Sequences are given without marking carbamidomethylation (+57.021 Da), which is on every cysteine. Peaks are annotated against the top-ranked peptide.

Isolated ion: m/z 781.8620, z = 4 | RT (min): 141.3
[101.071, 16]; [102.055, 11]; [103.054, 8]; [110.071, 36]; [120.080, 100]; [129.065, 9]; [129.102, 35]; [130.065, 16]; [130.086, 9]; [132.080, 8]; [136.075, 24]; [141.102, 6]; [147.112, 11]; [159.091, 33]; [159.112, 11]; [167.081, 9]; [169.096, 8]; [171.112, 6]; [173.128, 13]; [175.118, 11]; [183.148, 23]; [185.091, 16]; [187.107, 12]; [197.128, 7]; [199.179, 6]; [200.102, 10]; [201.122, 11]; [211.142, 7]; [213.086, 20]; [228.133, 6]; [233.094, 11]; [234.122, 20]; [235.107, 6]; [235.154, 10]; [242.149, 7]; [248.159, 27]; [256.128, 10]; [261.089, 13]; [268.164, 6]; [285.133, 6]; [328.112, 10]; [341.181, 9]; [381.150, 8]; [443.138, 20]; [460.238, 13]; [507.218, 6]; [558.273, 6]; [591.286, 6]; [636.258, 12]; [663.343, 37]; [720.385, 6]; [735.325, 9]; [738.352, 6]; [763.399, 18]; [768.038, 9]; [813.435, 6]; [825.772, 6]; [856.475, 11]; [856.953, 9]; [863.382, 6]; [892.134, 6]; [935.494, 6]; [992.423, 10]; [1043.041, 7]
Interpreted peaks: 147.11 y1, 248.16 y2, 460.24 y4, 558.27 y10++, 663.34 y12++, 763.40 y14++, 261.09 b2, 129.10 y1-H2O, 130.09 y1-NH3, 102.06 a1, 233.09 a2, 228.13 internal IGG, 268.16 internal PIG, 328.11 internal PDD, 341.18 internal KPD, 381.15 internal GGEH, 443.14 internal PDDD, 591.29 internal PIGGEH, 110.07 imm H, 120.08 imm F, 159.09 imm W
Match: EMFWTEPDDDFSVSIPIGGEHFKPDTK - 0.90
PTMs: none | Mass error: +0.6 ppm | Explained intensity: 50% | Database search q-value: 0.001 | Species: Brugia malayi | Precursor neutral mass: 3123.419 Da

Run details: In terms of species, the sample is from Brugia malayi. Sample details: material: microfilariae; time: microfilariae; treatment: PNGase F deglycosylation in 18O water; extract: total tryptic peptides (no enrichment). Enzymatic digestion was performed using trypsin. The peptide ions were fragmented by HCD; the mass spectrometer was Q Exactive.